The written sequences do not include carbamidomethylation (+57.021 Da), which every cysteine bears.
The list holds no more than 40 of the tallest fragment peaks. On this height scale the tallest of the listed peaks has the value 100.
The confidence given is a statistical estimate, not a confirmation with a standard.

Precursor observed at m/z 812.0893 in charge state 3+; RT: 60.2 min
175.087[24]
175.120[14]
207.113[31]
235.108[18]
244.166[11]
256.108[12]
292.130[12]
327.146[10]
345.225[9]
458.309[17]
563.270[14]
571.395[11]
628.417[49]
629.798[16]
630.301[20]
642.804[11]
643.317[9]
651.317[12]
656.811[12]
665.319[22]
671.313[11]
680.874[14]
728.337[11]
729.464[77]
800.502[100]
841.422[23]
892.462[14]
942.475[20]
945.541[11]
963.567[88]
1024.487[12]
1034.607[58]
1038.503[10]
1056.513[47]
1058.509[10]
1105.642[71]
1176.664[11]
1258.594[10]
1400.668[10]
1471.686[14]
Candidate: AYGIEHGLTNW[Oxidation]AAAYATGLLVAR
Confidence in the match: 0.90
Molecular formula: C111H168N30O32
Explained intensity: 84%
Cleavages seen: 18 of 22
Protein match: Large ribosomal subunit protein uL18 C-terminal eukaryotes domain-containing protein (FUG_LOCUS178998, A0A2H3GVD0)
Neutral mass: 2433.246 Da
Residues whose order the peaks leave open: A1-Y2, I4-H6, V21-A22
Identified fragments:
800.502  y8
963.567  y9
729.464  y7
1105.642  y11
1034.607  y10
628.417  y6
1056.513  b10
207.113  a2
841.422  b8
665.319  b12++
630.301  b11++ isotope
942.475  b9
235.108  b2
458.309  y4
629.798  b11++
175.120  y1
680.874  y13-H2O++
1471.686  b14
292.130  b3
656.811  b12-NH3++
571.395  y5
728.337  b7
1176.664  y12
671.313  b6
1038.503  b10-H2O
1400.668  b13
1258.594  b11
345.225  y3

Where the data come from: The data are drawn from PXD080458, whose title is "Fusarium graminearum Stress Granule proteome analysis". Source species: Fusarium graminearum. Experimental condition: extract: stress granule-enriched fraction. Protein cleavage by trypsin. Acquisition was done on Q Exactive.